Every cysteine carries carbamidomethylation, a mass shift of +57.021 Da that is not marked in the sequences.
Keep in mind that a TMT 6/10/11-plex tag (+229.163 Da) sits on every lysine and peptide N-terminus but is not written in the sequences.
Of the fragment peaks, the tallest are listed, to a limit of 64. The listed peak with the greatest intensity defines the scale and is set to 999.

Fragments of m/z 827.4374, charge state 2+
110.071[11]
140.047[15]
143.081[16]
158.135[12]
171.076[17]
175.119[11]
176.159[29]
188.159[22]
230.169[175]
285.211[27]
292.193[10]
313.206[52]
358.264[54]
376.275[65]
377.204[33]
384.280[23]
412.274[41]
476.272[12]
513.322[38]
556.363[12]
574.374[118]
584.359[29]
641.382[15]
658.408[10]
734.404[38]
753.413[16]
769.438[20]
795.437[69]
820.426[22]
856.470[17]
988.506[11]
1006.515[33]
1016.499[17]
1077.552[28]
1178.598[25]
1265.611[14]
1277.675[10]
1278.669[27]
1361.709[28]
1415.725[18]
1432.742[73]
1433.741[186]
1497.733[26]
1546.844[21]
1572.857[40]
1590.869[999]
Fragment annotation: 376.275 = y1, 574.374 = y3, 734.404 = y4, 1006.515 = y7, 1077.552 = y8, 1178.598 = y9, 1277.675 = y10, 377.204 = b1, 476.272 = b2, 358.264 = y1-H2O, 556.363 = y3-H2O, 988.506 = y7-H2O, 412.274 = b2-CH4SO, 513.322 = b3-CH4SO, 584.359 = b4-CH4SO, 641.382 = b5-CH4SO, 769.438 = b6-CH4SO, 856.470 = b7-CH4SO, 1016.499 = b8-CH4SO, 795.437 = precursor-CH4SO^2, 230.169 = tag ion
Ranking:
1. M(ox)VTAGQSCPTK (high, 90%)
Modifications: oxidation on M1
Calculated mass: 1652.8632 Da
Explained intensity: 33%
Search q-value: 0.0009
Precursor neutral mass: 1652.860 Da
Peptide ends: one end was not made by the enzyme
Order taken from the database: G5-S7, P9-T10

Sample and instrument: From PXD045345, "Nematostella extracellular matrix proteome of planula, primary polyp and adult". Organism(s): Nematostella vectensis. Digest: trypsin. Spectra were acquired on Q Exactive.